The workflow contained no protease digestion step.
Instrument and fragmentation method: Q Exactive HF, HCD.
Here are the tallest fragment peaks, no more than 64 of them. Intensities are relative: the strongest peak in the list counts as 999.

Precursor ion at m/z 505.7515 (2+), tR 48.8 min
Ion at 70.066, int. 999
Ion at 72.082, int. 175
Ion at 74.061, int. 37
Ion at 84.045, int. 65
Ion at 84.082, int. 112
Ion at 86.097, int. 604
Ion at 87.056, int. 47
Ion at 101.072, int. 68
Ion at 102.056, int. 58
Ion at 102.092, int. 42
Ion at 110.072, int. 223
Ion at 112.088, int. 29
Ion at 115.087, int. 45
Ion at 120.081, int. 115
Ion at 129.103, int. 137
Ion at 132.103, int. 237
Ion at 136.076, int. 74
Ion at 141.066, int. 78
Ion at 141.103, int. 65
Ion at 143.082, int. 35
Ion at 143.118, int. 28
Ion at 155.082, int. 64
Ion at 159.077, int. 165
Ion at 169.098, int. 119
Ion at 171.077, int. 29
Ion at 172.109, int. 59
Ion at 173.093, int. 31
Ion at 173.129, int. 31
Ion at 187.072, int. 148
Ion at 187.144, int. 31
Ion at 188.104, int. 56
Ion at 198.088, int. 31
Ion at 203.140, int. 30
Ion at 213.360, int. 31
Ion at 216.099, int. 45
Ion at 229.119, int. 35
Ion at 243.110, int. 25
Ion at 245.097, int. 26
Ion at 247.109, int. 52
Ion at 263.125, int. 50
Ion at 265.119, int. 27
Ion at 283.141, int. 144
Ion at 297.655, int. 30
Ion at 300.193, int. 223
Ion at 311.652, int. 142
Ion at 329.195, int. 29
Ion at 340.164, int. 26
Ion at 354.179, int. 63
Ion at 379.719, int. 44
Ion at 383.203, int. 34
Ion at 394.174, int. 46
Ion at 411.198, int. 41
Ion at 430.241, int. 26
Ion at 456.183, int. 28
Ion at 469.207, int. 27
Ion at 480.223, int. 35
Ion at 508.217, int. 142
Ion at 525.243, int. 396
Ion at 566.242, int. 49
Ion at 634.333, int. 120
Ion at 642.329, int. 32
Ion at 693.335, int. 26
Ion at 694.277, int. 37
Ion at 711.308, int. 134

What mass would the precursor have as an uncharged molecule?
1009.488 Da, i.e. (m/z − 1.00728) × 2.

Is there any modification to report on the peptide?
No.

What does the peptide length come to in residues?
11 residues.

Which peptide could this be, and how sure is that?
GEPGQAGNPAL, probability 0.99

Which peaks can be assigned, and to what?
[(70.07, "imm(P)"), (84.05, "imm(E-H2O)"), (86.10, "imm(L/I)"), (87.06, "imm(N)"), (101.07, "imm(Q)"), (102.06, "imm(E)"), (132.10, "y1"), (141.10, "internal PA-CO"), (155.08, "internal PG"), (159.08, "a2"), (169.10, "internal PA"), (187.07, "b2"), (203.14, "y2"), (243.11, "internal AGN"), (283.14, "internal PGQ"), (300.19, "y3"), (340.16, "internal AGNP"), (354.18, "internal PGQA"), (411.20, "internal PGQAG"), (469.21, "b5"), (525.24, "internal PGQAGN"), (694.28, "b8-NH3"), (711.31, "b8")]

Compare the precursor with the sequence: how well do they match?
theoretical_mz=505.7487; error=+5.5 ppm.

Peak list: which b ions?
b2, b5 and b8.

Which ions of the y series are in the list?
y1, y2 and y3.

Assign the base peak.
m/z 70.066 is assigned as imm(P), that is, the immonium ion of proline.